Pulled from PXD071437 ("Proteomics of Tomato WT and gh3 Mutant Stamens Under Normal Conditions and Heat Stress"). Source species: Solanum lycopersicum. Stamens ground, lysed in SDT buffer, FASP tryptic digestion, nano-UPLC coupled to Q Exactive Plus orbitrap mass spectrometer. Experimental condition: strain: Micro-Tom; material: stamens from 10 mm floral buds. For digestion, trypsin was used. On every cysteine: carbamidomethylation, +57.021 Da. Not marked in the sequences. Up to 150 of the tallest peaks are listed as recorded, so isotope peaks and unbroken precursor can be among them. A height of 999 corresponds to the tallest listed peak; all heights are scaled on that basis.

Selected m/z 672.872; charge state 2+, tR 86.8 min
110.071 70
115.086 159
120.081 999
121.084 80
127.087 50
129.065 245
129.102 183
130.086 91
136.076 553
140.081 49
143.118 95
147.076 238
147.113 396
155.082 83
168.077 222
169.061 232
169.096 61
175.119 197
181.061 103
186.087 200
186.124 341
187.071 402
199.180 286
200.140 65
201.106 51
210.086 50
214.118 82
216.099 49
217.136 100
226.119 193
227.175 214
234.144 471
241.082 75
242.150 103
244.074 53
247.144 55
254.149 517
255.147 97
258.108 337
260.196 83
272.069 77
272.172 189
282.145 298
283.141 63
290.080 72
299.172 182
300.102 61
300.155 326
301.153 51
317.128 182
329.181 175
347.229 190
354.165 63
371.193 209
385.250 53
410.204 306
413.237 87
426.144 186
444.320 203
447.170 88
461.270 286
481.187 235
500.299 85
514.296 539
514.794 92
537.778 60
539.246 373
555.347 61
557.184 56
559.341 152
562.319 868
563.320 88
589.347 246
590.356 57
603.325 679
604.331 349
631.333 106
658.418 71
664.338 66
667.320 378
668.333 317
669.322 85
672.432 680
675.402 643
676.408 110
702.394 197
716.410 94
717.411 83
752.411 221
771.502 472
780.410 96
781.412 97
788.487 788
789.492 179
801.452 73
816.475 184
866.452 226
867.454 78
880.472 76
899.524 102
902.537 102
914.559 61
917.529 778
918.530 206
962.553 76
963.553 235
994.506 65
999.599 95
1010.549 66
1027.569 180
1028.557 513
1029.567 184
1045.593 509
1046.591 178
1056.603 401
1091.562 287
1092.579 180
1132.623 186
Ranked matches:
- EGIQELITNLSK (near certain, 99%)
PTMs: none; Explained intensity: 40%; Bonds covered: 10 of 11; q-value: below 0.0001; Organism: Solanum lycopersicum; Neutral mass: 1343.729 Da; Residues the ladder does not order: E1-G2
Fragment assignments: 129.10 [y1-H2O], 130.09 [y1-NH3], 147.11 [y1], 169.06 [b2-H2O], 187.07 [b2], 234.14 [y2], 282.15 [b3-H2O], 299.17 [internal GIQ], 300.16 [b3], 329.18 [internal ITN], 347.23 [y3], 371.19 [internal IQE], 410.20 [b4-H2O], 461.27 [y4], 514.30 [y9-H2O²⁺], 514.79 [y9-H2O²⁺ 13C], 539.25 [b5-H2O], 562.32 [y5], 563.32 [y5 13C], 675.40 [y6], 676.41 [y6 13C], 788.49 [y7], 789.49 [y7 13C], 899.52 [y8-H2O], 917.53 [y8], 918.53 [y8 13C], 1027.57 [y9-H2O], 1028.56 [y9-NH3], 1029.57 [y9-NH3 13C], 1045.59 [y9], 1046.59 [y9 13C]